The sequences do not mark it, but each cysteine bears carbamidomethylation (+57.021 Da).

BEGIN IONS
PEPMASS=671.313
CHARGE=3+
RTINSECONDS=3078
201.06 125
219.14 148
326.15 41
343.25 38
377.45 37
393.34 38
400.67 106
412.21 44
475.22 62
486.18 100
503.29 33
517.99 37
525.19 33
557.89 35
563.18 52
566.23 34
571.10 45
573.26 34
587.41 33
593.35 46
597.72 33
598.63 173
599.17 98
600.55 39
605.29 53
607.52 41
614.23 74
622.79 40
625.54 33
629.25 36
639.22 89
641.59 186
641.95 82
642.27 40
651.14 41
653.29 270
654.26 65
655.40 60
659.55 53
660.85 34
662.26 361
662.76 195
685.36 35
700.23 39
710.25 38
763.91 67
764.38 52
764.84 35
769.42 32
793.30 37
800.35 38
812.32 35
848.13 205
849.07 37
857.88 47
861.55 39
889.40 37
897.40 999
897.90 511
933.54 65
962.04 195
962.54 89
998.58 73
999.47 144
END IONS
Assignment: HHEAPVEPVEAQSDPAVEA (confidence 99%)
Formula: C86H130N24O32; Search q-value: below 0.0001; Organism: Prymnesium parvum; Order not fixed by the main ion series: H1-A4, P5-E7, P8-Q12, S13-D14, P15-A16
Matched peaks: {"y2": 219.14, "y5": 486.18, "b4": 475.22, "b7": 800.35, "b7++": 400.67, "b12++": 662.76, "b14++": 763.91, "b16++": 848.13, "b17++": 897.90, "b18++": 962.04, "b18+++": 641.95, "y2-H2O": 201.06, "y10-NH3": 999.47, "b6-H2O": 653.29, "b11++ or b17+++": 598.63, "b6-H2O isotope": 654.26}

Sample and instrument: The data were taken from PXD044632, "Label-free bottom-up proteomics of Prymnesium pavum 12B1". The analysed material came from Prymnesium parvum. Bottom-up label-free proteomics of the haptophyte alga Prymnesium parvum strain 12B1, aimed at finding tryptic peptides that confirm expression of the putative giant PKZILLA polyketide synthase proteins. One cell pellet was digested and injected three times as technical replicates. Proteolysis was carried out with trypsin. Acquisition: CID on Orbitrap Fusion. Fragment tolerance: 0.5 m/z.